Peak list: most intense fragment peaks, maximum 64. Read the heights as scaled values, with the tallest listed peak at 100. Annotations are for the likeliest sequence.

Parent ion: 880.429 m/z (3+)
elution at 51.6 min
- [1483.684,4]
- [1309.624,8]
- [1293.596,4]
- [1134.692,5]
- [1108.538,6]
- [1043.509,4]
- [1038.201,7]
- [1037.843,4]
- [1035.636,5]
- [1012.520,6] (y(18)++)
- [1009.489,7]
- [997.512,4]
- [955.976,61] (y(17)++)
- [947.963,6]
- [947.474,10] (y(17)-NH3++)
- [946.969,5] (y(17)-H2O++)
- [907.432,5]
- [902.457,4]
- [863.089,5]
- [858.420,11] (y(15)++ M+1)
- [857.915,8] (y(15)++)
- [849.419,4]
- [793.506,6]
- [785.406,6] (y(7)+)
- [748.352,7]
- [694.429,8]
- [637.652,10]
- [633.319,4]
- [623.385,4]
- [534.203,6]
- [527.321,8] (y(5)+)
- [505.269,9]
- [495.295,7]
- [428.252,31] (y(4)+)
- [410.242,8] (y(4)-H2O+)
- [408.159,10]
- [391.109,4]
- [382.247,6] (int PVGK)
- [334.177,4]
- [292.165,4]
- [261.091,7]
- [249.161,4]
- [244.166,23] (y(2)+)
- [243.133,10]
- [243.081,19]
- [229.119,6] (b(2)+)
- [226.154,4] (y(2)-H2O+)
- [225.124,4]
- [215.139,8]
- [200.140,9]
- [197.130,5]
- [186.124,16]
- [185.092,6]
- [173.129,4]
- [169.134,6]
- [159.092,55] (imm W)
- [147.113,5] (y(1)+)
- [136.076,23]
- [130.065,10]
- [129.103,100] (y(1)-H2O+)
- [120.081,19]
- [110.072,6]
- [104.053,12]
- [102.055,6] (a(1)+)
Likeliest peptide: EVSNWLPVGKKNEDEEEEVPSPK (99%)
Formula: C115H179N29O42
Theoretical neutral mass: 2638.2762 Da
Intensity explained: 52%
Cleavages seen: 9 of 22
Precursor neutral mass: 2638.265 Da
Order not fixed by the main ion series: E1-V2, S3-W5, P7-V8, G9-E16, P20-S21

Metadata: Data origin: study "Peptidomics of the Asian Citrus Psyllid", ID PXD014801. Derived from Diaphorina citri. The spectra come from peptides that were not subjected to protease digestion. For these measurements the instrument was Orbitrap Fusion Lumos.